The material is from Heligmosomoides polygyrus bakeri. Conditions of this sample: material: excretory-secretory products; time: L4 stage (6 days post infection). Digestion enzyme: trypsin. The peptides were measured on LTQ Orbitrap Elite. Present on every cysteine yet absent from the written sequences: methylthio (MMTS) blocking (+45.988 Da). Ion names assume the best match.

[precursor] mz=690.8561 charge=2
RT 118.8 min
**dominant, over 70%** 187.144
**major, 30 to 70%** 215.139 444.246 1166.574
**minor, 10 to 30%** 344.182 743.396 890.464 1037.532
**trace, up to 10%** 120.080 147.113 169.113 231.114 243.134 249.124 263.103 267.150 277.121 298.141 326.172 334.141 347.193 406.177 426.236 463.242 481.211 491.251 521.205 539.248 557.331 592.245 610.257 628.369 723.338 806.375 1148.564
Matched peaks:
  147.113 y1 +K
  347.193 y3 +AE
  444.246 y4 +P
  557.331 y5 +L
  628.369 y6 +A
  743.396 y7 +D
  890.464 y8 +F
  1037.532 y9 +F
  1166.574 y10 +E
  215.139 b2 +TI
  344.182 b3 +E
  491.251 b4 +F
  426.236 y4-H2O
  1148.564 y10-H2O
  326.172 b3-H2O
  806.375 b7-H2O
  187.144 a2
  243.134 internal IE
  249.124 internal EF-CO
  263.103 internal FD
  277.121 internal EF
  298.141 internal PAE
  334.141 internal FDA
  481.211 internal FFDA
  120.080 Imm-F
Suggested sequence: TIEFFDALPAEK (99%)
PTMs: none
Molecular formula: C65H97N13O20
Matched intensity: 94%
Bonds covered: 9 of 11
Precursor neutral mass: 1379.698 Da
Residues the ladder does not order: T1-I2, A10-E11